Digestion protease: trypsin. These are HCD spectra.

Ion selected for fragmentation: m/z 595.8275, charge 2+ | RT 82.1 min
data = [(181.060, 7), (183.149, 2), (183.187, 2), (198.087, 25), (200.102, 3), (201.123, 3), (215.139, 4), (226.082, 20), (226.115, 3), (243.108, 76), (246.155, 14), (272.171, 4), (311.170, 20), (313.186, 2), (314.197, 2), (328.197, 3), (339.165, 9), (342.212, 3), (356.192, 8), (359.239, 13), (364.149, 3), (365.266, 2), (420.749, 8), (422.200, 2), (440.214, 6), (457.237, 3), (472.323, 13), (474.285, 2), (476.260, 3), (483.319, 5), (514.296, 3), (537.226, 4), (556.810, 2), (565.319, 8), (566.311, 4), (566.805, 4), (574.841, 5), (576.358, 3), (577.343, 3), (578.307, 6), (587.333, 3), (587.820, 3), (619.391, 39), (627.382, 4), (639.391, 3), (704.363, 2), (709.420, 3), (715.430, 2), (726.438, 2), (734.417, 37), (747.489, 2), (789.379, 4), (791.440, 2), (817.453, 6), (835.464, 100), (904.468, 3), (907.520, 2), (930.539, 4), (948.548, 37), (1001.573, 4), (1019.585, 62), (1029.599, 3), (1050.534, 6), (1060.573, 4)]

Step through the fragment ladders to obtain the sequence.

For the precursor at m/z 595.8275 in charge state 2+, the neutral mass is 1189.640 Da.

The y series goes from the C-terminus, and its starting value is water plus a proton (19.018):
y2 246.155: +227.137 = tentatively A + R, or L/I + N, or Q + V, order unknown
y3 359.239: +113.084 = L/I
y4 472.323: +113.084 = L/I
y5 619.391: +147.068 = F
y6 734.417: +115.026 = D
y7 835.464: +101.047 = T
y8 948.548: +113.084 = L/I
y9 1019.585: +71.037 = A
Step from the last y ion to MH+: 171.06 = tentatively G + N, order unknown

Here is the b series, read from the N-terminus and starting from a proton (1.007):
b2 243.108: +242.101 = tentatively N + Q, order unknown
b3 356.192: +113.084 = L/I
b4 457.237: +101.045 = T

Partial sequence: [171.06]ALTDFLL[227.137]. Leu and Ile weigh the same, so both are written L.

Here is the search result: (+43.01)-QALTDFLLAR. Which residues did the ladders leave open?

(+43.01)-Q weighs 171.064, for the gap of 171.06.
AR weighs 227.138, for the gap of 227.137.
Its calculated mass is 1189.646 Da, and the precursor gives 1189.640.

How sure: 99%
Annotation: 246.155 y2, 359.239 y3, 472.323 y4, 619.391 y5, 734.417 y6, 835.464 y7, 948.548 y8, 1019.585 y9, 243.108 b2, 356.192 b3, 457.237 b4, 342.212 y3-NH3, 817.453 y7-H2O, 930.539 y8-H2O, 1001.573 y9-H2O, 226.082 b2-NH3, 339.165 b3-NH3, 440.214 b4-NH3, 328.197 a3, 215.139 internal-LT, 364.149 internal-TDF